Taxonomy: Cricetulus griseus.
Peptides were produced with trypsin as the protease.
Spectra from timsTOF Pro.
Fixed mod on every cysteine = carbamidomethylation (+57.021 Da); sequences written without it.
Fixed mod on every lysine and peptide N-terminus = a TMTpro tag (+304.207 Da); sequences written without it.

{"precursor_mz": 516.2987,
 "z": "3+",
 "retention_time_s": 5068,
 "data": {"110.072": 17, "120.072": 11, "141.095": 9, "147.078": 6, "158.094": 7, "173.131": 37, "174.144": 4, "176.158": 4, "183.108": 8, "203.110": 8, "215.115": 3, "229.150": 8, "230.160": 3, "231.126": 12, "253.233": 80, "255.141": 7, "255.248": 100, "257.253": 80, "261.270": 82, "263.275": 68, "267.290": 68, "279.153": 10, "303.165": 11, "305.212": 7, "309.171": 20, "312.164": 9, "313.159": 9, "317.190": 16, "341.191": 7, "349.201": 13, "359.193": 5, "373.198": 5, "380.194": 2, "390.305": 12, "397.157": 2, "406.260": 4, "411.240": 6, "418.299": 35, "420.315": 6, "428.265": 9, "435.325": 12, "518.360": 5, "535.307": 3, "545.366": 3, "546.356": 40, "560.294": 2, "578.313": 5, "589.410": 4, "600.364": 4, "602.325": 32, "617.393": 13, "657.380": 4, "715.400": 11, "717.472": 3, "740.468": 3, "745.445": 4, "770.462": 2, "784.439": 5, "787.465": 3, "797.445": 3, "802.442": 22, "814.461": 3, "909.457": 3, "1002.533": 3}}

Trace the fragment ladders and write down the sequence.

Since the precursor at m/z 516.2987 has charge 3+, its neutral mass is 1545.874 Da.

y-ion series, C-terminus onward, starting at 19.018 (water plus a proton):
y ion 428.265: +409.247 = an open gap
y ion 602.325: +174.060 = a mass that would fit S + S
y ion 715.400: +113.075 = L/I
y ion 802.442: +87.042 = S
From the end of the y ladder to the whole peptide (MH+): 744.44 = an open gap

Series: b; read from: N-terminus; start: a proton (1.007):
b1 418.299: +417.292 = L/I with the terminal +304.21
b2 546.356: +128.057 = Q
b3 617.393: +71.037 = A
b4 745.445: +128.052 = Q

Together the steps give LQAQSL[174.060][409.247], with each open stretch written as its mass. L stands for leucine or isoleucine, which have the same mass.

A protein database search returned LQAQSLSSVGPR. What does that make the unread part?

SS weighs 174.064, for the gap of 174.060.
VGPR weighs 409.244, for the gap of 409.247.
Calculated mass 1545.880 Da; observed 1545.874 Da.

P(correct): 0.99
Ions assigned:
ion	m/z
y1-17	158.094
y2-17	255.141
tag ion	305.212
y3-17	312.164
y7-18(2+)	349.201
a1	390.305
y4-17	411.240
b1	418.299
y4	428.265
a2	518.360
b2	546.356
b3-17	600.364
y6	602.325
b3	617.393
y7	715.400
b4	745.445
y8-18	784.439
y8	802.442
b5-18	814.461